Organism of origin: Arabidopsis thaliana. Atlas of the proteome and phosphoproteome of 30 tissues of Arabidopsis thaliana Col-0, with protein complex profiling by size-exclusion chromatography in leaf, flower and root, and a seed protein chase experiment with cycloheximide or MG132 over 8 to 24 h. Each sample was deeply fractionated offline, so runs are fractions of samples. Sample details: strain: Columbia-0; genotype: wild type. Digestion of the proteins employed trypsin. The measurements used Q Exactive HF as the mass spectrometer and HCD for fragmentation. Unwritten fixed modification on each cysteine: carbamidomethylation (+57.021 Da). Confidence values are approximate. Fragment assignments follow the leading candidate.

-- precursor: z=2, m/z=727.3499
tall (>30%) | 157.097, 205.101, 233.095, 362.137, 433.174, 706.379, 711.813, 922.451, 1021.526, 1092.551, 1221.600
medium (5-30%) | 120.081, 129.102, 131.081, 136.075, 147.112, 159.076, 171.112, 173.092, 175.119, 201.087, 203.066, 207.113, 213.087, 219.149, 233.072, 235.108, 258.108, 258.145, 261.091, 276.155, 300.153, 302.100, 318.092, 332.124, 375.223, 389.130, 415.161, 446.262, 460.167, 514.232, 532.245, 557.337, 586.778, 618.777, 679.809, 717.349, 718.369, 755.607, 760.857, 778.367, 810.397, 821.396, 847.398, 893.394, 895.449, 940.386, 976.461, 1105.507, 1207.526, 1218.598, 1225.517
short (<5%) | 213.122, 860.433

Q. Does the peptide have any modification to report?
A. None.

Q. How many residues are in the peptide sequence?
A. It contains 13 residues.

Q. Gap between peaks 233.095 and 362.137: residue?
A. Spacing 129.042 -> glutamate (E), residue mass 129.043.

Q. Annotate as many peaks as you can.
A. 147.112 [y1 +K], 276.155 [y2 +E], 375.223 [y3 +V], 446.262 [y4 +A], 706.379 [y6 +PY], 821.396 [y7 +D], 922.451 [y8 +T], 1021.526 [y9 +V], 1092.551 [y10 +A], 1221.600 [y11 +E], 233.095 [b2 +TM], 362.137 [b3 +E], 433.174 [b4 +A], 532.245 [b5 +V], 129.102 [y1-H2O], 258.145 [y2-H2O], 415.161 [b4-H2O], 514.232 [b5-H2O], 205.101 [a2], 171.112 [internal AV], 173.092 [internal EA-CO], 201.087 [internal EA], 207.113 [internal YA-CO], 213.087 [internal DP], 235.108 [internal YA], 261.091 [internal ME], 300.153 [internal EAV], 136.075 [Imm-Y]

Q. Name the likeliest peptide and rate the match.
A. TMEAVTDPYAVEK
Conf.: almost certain

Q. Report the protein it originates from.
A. Embryo defective 2423 (EMB2423, F4JF17), residues 308 to 320; it is shared, with other genes numbering 4.